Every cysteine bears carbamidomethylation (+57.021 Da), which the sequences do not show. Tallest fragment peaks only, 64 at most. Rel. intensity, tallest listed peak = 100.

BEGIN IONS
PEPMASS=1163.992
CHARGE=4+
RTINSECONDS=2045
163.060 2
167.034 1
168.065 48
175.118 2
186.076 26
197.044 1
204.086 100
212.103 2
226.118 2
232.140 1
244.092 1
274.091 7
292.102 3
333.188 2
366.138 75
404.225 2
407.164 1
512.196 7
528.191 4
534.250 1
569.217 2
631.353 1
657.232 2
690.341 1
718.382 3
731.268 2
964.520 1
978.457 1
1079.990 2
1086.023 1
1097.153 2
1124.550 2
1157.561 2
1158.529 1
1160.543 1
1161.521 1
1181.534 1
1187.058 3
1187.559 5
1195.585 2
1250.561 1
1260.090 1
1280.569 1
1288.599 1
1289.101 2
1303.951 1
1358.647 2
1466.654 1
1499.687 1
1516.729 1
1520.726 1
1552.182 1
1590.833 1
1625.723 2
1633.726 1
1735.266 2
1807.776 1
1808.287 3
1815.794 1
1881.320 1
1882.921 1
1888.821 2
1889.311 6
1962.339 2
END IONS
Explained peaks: 168.07 is HexNAc-2H2O oxonium, 175.12 is y1, 186.08 is HexNAc-H2O oxonium, 204.09 is HexNAc oxonium, 212.10 is int PN, 232.14 is y2, 333.19 is y3, 366.14 is HexHexNAc oxonium, 404.23 is y4, 512.20 is HexHexNAcFuc oxonium, 528.19 is Hex2HexNAc oxonium, 631.35 is y6, 718.38 is y7, 964.52 is y9, 978.46 is y18^2, 1124.55 is y10, 1187.06 is Y1^2, 1187.56 is Y1^2 13C, 1195.59 is y11, 1260.09 is Y1+Fuc^2, 1288.60 is Y2^2, 1289.10 is Y2^2 13C, 1358.65 is y12, 1499.69 is y14-NH3, 1516.73 is y14
First choice: ITPNNNGTYACFVSNLATGR plus an N-glycan near 2483 Da; its composition is open - very likely, 90%
Measured neutral mass: 4651.939 Da

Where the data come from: Digestion: trypsin. Spectra were acquired by HCD fragmentation.